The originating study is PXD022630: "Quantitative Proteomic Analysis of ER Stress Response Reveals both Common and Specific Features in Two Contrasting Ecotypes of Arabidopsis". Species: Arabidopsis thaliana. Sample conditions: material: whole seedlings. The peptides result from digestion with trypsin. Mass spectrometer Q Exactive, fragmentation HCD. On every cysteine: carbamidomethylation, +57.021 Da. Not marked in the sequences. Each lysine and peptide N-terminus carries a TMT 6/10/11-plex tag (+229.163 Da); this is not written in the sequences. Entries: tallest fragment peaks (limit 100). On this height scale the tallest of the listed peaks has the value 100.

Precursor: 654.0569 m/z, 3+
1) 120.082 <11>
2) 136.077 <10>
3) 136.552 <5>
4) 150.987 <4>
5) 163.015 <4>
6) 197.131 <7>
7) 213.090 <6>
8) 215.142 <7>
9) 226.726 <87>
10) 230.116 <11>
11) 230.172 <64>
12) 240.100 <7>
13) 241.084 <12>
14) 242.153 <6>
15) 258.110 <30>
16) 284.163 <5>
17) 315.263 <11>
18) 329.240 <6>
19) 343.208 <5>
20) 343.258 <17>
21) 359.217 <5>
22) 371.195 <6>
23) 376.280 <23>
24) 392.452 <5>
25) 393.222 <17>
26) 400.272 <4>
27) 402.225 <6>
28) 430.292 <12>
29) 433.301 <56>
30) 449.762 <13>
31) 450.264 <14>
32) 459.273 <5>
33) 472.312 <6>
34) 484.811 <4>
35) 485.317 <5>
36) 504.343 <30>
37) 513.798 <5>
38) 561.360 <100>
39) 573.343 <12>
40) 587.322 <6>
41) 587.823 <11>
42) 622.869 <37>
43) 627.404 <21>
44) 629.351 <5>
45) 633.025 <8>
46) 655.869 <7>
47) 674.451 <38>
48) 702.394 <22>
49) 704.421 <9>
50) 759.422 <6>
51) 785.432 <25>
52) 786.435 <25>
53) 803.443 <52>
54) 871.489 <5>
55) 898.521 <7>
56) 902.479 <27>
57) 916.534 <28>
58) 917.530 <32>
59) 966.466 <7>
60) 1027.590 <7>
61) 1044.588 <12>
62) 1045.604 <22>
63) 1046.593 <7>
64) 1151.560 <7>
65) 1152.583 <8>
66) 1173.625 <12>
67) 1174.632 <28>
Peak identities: 197.131 LT-H2O internal; 215.142 LT internal; 230.116 QE-CO internal; 230.172 tag ion; 240.100 QE-H2O internal; 242.153 LQ internal; 258.110 QE internal; 359.217 b1; 371.195 LQE internal; 376.280 y1; 433.301 y2; 504.343 y3; 561.360 y4; 573.343 b3; 674.451 y5; 702.394 b4; 785.432 b5-H2O; 786.435 b5-H2O isotope; 803.443 b5; 898.521 b6-H2O; 916.534 b6; 917.530 b6 isotope; 1044.588 b7; 1173.625 b8
Interpretation: ELTETLQEIIGAGK, probability 0.99
Modifications: only the fixed ones
Formula: C81[13C]8H152N18[15N]2O28
Monoisotopic mass: 1959.1294 Da
Precursor error: +9.9 ppm
Share of listed intensity explained: 55%
Cleavages seen: 12 of 13
Measured neutral mass: 1959.149 Da